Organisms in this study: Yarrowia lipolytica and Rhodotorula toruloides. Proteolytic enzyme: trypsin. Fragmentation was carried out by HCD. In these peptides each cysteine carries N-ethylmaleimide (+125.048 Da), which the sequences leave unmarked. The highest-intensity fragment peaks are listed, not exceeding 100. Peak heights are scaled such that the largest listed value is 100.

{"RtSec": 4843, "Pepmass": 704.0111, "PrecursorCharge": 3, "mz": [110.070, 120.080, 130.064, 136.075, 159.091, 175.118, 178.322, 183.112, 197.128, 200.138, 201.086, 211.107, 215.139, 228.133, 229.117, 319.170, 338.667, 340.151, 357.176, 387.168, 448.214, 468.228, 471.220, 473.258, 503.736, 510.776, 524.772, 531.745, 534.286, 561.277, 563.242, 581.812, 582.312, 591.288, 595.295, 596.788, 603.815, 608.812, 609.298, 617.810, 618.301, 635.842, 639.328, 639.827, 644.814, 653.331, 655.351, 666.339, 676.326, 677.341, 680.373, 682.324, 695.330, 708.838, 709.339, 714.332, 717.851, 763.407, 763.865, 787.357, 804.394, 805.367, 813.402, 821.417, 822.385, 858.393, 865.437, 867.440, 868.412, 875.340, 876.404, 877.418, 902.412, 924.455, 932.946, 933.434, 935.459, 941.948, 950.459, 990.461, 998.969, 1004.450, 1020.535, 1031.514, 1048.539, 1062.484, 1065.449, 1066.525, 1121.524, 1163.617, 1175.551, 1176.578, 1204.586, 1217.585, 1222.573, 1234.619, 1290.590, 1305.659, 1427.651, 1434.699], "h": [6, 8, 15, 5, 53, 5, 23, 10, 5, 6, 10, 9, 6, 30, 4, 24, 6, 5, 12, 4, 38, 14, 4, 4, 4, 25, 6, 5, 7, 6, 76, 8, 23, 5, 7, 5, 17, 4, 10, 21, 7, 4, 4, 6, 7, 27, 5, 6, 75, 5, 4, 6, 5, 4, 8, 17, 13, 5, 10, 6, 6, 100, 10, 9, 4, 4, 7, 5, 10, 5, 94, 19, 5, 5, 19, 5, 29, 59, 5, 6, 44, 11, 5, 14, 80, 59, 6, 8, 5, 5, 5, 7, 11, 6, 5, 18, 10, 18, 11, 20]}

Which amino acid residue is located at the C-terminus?
R (arginine).

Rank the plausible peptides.
LNEQVVHDIWAEIDEGSR - confident, 99%

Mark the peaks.
175.118 y1 | 319.170 y3 | 448.214 y4 | 563.242 y5 | 676.326 y6 | 338.667 y6^2 | 805.367 y7 | 876.404 y8 | 1062.484 y9 | 531.745 y9^2 | 1290.590 y11 | 1427.651 y12 | 714.332 y12^2 | 763.865 y13^2 | 813.402 y14^2 | 877.418 y15^2 | 941.948 y16^2 | 998.969 y17^2 | 228.133 b2 | 357.176 b3 | 935.459 b8 | 468.228 b8^2 | 1048.539 b9 | 524.772 b9^2 | 1234.619 b10 | 617.810 b10^2 | 1305.659 b11 | 653.331 b11^2 | 1434.699 b12 | 717.851 b12^2 | 787.357 y7-H2O | 858.393 y8-H2O | 804.394 y14-H2O^2 | 868.412 y15-H2O^2 | 932.946 y16-H2O^2 | 933.434 y16-NH3^2 | 990.461 y17-NH3^2 | 211.107 b2-NH3 | 340.151 b3-NH3 | 666.339 b6-NH3 | 1031.514 b9-NH3 | 1217.585 b10-NH3 | 608.812 b10-H2O^2 | 609.298 b10-NH3^2 | 644.814 b11-NH3^2 | 709.339 b12-NH3^2 | 200.138 a2 | 201.086 internal-AE | 229.117 internal-DI | 387.168 internal-WAE | 471.220 internal-NEQV | 110.070 immonium H | 159.091 immonium W

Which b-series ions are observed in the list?
b2, b3, b8, b9, b10, b11 and b12.

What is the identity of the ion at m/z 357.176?
m/z 357.176 is identified as b3, representing the first 3 residues (LNE), charge 1+.

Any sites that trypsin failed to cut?
Zero.

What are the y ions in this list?
y1, y3, y4, y5, y6, y7, y8, y9, y11, y12, y13, y14, y15, y16 and y17.